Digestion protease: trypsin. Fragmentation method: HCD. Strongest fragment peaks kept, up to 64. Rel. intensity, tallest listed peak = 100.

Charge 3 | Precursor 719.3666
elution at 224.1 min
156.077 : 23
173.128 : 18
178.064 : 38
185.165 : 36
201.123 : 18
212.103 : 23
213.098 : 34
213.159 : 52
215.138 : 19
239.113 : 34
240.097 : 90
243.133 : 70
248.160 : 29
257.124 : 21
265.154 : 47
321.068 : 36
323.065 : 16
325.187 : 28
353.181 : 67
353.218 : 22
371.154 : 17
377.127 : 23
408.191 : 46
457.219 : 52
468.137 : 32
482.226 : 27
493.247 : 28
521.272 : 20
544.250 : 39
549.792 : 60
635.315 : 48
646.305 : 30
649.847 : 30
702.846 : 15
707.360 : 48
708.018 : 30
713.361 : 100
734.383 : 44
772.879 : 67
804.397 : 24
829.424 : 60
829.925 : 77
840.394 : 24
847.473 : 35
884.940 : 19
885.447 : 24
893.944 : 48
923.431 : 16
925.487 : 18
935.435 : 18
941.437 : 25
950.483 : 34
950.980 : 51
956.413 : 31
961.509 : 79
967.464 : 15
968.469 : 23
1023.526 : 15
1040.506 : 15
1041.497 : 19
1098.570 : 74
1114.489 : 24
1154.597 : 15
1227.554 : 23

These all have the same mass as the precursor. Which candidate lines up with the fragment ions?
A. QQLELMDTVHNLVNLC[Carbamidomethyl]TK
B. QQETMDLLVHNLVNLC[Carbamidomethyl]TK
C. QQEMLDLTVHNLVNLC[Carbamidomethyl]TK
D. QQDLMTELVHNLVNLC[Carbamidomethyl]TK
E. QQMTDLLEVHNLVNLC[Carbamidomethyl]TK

QQLELMDTVHNLVNLC[Carbamidomethyl]TK, listed as A. b and y ions with a match: 16 for A, 11 for B, 12 for C, 11 for D and 11 for E.

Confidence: confident
Peak annotations: 713.361 is p-18^3 | 240.097 is b2-17 | 961.509 is y8 | 829.925 is y14^2 M+1 | 1098.570 is y9 | 243.133 is int. LE | 353.181 is b3-17 | 772.879 is y13^2 | 829.424 is y14^2 | 549.792 is y9^2 | 213.159 is int. LV | 950.980 is y16^2 M+1 | 893.944 is y15^2 | 635.315 is y5 | 707.360 is y12^2 | 408.191 is y3 | 734.383 is y6 | 185.165 is int. LV-28 | 847.473 is y7 | 950.483 is y16^2 | 239.113 is b2-18 | 646.305 is b11-18^2 | 649.847 is y11^2 | 248.160 is y2 | 482.226 is b4-17 | 941.437 is b8-18 | 885.447 is y15-18^2 M+1 | 840.394 is b7-18 | 257.124 is b2 | 521.272 is y4 | 1041.497 is b9-17 | 884.940 is y15-18^2 | 215.138 is int. LE-28 | 173.128 is int. TV-28 | 201.123 is int. TV | 1040.506 is b9-18 | 702.846 is b12-18^2